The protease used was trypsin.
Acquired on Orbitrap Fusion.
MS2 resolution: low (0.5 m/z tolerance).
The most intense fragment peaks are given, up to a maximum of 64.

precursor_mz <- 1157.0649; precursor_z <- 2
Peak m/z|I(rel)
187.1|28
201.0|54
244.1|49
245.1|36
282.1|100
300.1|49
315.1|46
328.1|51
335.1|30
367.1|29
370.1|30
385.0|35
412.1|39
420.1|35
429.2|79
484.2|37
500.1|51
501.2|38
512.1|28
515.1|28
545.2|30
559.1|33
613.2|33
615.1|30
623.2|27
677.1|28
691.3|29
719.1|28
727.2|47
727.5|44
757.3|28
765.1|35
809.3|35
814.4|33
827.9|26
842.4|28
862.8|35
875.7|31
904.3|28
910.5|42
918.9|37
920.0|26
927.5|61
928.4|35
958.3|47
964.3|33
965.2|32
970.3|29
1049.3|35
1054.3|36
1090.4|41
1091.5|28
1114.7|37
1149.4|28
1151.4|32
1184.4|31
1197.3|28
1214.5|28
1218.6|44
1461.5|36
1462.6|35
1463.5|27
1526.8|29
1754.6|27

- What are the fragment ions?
  m/z 282.1: b3-H2O
m/z 429.2: y4
m/z 927.5: y9
m/z 201.0: b2
m/z 500.1: y5
m/z 300.1: b3
m/z 244.1: y2
m/z 958.3: y18²⁺
m/z 727.2: y7
m/z 315.1: y3
m/z 1218.6: y11
m/z 1090.4: y10
m/z 928.4: y9+i
m/z 613.2: y6
m/z 691.3: y12²⁺
m/z 904.3: a10
m/z 1091.5: y10+i

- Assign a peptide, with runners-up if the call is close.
  ISVVDGGC[Carbamidomethyl]SGYQYSLNIANAPK
ID confidence: confident
Not ruled out: none

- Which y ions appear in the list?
  y2, y3, y4, y5, y6, y7, y9, y10, y11, y12 and y18.

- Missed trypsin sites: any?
  Count: 0.

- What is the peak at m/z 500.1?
  At m/z 500.1: y5, corresponding to the last 5 residues (ANAPK), charge 1+.

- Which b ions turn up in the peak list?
  b2 and b3.